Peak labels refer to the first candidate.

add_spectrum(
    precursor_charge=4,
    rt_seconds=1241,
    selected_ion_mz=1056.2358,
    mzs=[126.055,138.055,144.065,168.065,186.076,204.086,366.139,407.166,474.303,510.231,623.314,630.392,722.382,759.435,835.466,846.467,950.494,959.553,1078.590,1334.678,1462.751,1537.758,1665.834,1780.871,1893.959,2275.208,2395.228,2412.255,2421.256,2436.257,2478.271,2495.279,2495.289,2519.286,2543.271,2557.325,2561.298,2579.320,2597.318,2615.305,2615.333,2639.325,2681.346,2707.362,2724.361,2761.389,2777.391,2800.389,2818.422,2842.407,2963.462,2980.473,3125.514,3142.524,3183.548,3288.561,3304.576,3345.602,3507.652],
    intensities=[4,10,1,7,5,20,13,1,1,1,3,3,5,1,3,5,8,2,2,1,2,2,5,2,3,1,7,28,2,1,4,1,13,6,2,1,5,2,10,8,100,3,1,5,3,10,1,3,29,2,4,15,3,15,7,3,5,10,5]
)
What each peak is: HexNAc fragment oxonium (138.055), HexNAc fragment oxonium (144.065), HexNAc-2H2O oxonium (168.065), HexNAc-H2O oxonium (186.076), HexNAc oxonium (204.086), HexHexNAc oxonium (366.139), y4 (474.303), b5 (510.231), b6 (623.314), y6 (630.392), b7 (722.382), y7 (759.435), b8 (835.466), y8 (846.467), b9 (950.494), y9 (959.553), b10 (1078.590), y12 (1334.678), y21 (2275.208), Y0 (2412.255), Y1 (2615.333), Y1+Fuc (2761.389), Y2 (2818.422), Y3 (2980.473), Y4 (3142.524), Y5 (3304.576)
Assignment: HGESVLVLDKC(+57.02)TN(+1809.67)LSEGVLSVR 90%
Calculated mass: 4220.9139 Da; Precursor error: +0.0 ppm; Protein: Exostosin-2 (EXT2, Q93063); Taxon: Homo sapiens; Precursor neutral mass: 4220.914 Da; Order not fixed by the main ion series: G2-V5, C11-N13, G17-V18, L19-R22

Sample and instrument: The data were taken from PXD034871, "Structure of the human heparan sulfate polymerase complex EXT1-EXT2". The sample comes from Homo sapiens. Conditions of this sample: strain: FreeStyle 293-F; material: purified recombinant protein complex (EXT1-EXT2); genotype: co-expression of N-terminally truncated EXT1 and EXT2 (His-tagged, secreted); extract: in-gel trypsin digest. The digestion used trypsin. Source instrument: Q Exactive.